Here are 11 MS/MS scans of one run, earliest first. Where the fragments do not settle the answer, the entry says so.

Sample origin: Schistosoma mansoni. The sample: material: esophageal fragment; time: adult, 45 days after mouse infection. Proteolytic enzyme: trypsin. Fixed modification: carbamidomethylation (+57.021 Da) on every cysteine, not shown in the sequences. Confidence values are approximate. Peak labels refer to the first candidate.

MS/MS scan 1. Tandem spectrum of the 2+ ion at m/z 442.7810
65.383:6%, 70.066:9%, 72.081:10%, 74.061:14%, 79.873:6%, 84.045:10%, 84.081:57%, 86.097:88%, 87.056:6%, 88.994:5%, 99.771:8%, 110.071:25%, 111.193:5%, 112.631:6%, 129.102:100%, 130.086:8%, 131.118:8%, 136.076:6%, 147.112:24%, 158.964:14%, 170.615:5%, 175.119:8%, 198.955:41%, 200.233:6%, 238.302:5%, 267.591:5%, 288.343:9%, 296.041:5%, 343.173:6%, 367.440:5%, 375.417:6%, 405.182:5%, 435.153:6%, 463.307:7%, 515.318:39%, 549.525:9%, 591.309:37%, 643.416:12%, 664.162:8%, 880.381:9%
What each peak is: no assignments
ID: no reliable match

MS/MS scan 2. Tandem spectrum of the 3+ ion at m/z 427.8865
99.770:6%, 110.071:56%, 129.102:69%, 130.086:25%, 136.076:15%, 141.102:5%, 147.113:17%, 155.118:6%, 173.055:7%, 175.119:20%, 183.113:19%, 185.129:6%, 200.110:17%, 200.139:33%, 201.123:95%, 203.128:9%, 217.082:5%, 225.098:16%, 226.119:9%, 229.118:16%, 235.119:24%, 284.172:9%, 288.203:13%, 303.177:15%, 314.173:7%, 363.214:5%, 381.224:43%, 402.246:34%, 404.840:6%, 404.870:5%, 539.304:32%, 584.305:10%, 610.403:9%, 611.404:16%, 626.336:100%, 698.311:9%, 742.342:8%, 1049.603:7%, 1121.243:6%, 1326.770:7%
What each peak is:
147.113 → y1
284.172 → y2
381.224 → y3
698.311 → y6
584.305 → y10^2+
129.102 → y1-18
130.086 → y1-17
363.214 → y3-18
200.139 → a2
110.071 → immonium H
ID: NLIDKSDDPHK
Probability correct: 95%
Species: Schistosoma mansoni

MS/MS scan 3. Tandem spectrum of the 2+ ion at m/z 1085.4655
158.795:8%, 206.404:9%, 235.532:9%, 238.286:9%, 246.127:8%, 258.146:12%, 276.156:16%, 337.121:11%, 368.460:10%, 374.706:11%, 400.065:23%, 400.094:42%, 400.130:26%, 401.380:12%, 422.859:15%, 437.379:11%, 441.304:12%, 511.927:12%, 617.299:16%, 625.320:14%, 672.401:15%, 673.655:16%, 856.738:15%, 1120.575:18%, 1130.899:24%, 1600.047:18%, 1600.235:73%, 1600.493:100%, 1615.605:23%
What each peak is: no assignments
ID: no reliable match

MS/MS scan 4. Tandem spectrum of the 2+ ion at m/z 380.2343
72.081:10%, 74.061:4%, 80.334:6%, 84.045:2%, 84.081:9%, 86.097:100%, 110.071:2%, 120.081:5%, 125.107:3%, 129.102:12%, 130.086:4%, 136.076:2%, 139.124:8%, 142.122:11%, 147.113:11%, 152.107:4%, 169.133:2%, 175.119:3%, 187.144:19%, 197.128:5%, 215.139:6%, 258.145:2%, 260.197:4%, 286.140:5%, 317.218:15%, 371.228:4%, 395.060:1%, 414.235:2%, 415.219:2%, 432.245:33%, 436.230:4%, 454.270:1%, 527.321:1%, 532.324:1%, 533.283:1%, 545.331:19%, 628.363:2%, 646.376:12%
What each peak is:
147.113 → y1
260.197 → y2
317.218 → y3
432.245 → y4
545.331 → y5
215.139 → b2
129.102 → y1-18
130.086 → y1-17
414.235 → y4-18
415.219 → y4-17
527.321 → y5-18
197.128 → b2-18
74.061 → a1
187.144 → a2
371.228 → p-18^2+
286.140 → int(IDG)
84.081 → immonium K-17
86.097 → immonium L/I
ID: TLIDGLK
Probability correct: 90%

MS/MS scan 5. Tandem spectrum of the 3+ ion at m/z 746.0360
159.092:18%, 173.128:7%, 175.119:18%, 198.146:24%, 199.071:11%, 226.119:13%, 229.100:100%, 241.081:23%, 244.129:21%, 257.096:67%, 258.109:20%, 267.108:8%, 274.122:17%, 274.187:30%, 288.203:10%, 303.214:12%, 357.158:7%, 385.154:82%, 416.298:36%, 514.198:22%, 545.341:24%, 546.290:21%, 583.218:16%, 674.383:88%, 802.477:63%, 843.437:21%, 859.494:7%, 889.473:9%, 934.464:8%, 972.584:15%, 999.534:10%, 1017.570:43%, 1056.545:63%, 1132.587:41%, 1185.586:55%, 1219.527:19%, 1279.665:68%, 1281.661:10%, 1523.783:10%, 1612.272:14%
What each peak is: no assignments
ID: no peptide assigned

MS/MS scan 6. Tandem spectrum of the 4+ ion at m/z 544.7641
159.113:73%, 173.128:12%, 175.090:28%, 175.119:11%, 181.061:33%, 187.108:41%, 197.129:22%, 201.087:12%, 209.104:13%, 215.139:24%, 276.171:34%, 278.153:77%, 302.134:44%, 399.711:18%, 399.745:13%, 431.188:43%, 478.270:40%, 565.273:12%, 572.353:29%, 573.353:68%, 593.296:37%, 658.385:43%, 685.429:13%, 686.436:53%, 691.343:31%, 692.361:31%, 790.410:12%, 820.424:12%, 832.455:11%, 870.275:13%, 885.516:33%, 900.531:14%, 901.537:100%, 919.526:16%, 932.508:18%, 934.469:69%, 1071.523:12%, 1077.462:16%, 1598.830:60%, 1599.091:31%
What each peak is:
278.153 → y2
478.270 → y4
593.296 → y5
692.361 → y6
820.424 → y7
934.469 → y8
1071.523 → y9
691.343 → b6
302.134 → int(VDS)
ID: SQFKAELDDAHNQVDSIMK
Probability correct: 90%

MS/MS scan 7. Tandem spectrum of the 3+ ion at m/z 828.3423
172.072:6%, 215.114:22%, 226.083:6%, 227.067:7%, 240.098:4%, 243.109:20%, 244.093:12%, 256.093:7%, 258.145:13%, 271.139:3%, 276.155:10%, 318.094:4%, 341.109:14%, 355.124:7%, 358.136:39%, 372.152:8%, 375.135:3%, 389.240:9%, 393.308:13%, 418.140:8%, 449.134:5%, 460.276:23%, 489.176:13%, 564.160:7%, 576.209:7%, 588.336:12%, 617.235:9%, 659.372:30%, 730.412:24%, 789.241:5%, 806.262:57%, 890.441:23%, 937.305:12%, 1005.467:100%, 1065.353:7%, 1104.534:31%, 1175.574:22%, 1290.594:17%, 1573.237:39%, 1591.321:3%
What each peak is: no assignments
ID: not identified

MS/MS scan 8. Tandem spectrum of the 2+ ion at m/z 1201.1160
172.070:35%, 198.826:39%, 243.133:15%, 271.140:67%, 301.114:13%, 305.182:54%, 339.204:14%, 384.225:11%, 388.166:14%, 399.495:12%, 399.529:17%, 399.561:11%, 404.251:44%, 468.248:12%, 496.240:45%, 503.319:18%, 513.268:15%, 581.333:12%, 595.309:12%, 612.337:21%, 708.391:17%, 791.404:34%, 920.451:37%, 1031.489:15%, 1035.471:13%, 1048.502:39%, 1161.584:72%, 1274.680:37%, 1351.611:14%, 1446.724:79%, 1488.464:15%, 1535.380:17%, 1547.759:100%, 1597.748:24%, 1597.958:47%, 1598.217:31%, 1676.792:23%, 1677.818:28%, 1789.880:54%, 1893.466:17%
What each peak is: no assignments
ID: no peptide assigned

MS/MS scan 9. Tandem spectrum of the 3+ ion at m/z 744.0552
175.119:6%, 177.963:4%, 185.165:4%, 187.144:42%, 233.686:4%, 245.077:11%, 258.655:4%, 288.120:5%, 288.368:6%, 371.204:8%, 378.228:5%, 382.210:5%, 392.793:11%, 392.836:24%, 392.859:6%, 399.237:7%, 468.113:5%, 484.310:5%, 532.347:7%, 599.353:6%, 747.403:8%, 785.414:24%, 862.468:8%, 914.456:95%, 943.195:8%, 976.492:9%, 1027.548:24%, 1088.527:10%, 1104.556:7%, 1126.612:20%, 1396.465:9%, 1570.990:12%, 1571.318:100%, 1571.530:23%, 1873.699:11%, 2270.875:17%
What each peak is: no assignments
ID: no peptide assigned

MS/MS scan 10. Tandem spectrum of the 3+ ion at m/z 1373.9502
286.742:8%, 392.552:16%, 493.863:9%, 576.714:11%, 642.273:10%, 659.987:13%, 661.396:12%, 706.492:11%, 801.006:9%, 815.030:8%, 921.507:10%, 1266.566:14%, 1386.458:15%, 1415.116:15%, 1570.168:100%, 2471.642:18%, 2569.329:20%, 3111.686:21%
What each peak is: no assignments
ID: no reliable match

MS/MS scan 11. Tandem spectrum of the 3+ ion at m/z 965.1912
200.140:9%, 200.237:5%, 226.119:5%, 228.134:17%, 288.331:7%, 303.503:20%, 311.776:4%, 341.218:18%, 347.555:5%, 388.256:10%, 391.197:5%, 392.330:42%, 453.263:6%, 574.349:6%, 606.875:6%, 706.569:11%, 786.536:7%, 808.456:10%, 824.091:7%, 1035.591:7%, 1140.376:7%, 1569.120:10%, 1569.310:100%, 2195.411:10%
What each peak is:
388.256 → y4
808.456 → y8
1035.591 → y10
228.134 → b2
341.218 → b3
200.140 → a2
391.197 → int(INY)
ID: NLIINYIPTSITDADLTNLFSSVGAIK
Probability correct: 60%